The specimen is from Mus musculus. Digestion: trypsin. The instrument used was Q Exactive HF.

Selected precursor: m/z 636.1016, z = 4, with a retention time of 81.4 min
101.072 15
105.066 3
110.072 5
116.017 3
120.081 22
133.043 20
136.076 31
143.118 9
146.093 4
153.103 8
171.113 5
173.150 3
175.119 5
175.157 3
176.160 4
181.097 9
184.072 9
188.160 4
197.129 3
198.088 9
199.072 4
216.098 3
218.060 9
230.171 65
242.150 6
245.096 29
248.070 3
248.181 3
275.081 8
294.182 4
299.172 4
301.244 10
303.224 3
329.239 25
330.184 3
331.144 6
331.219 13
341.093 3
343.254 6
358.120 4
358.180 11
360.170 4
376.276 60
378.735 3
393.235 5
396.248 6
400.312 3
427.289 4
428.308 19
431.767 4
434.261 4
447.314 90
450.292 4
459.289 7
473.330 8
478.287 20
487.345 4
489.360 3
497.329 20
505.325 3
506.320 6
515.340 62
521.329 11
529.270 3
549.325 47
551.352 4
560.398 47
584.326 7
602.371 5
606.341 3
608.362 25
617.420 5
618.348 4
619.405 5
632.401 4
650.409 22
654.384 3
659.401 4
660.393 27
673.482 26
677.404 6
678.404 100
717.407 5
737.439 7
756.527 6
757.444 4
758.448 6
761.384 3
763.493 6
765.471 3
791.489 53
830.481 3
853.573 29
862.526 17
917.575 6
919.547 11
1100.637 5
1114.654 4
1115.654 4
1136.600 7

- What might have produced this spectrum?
  [+229.1629]-VVSYLAGC[+57.0215]GLQSC[+57.0215]PM[+15.9949]LLAK[+229.1629], probability 99%

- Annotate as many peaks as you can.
  101.072: imm(Q); 133.043: imm(C(cam)); 136.076: imm(Y); 143.118: GL-CO internal; 171.113: GL internal; 198.088: QS-H2O internal; 216.098: QS internal; 218.060: GC[+57.0215] internal; 230.171: intact tag; 242.150: LQ internal; 245.096: PM[+15.9949] internal; 248.070: SC[+57.0215] internal; 275.081: GC[+57.0215]G internal; 299.172: GLQ internal; 301.244: a1; 329.239: b1; 331.144: C[+57.0215]GL internal; 358.180: PM[+15.9949]L internal; 376.276: y1; 400.312: a2; 427.289: y6-CH4SO^2+; 428.308: b2; 447.314: y2; 459.289: y6^2+; 487.345: a3; 497.329: b3-H2O; 515.340: b3; 529.270: y17^4+; 560.398: y3; 650.409: a4; 660.393: b4-H2O; 673.482: y4; 678.404: b4; 763.493: a5; 791.489: b5; 853.573: y6-CH4SO; 862.526: b6; 917.575: y6; 919.547: b7; 1100.637: y8-CH4SO; 1136.600: b9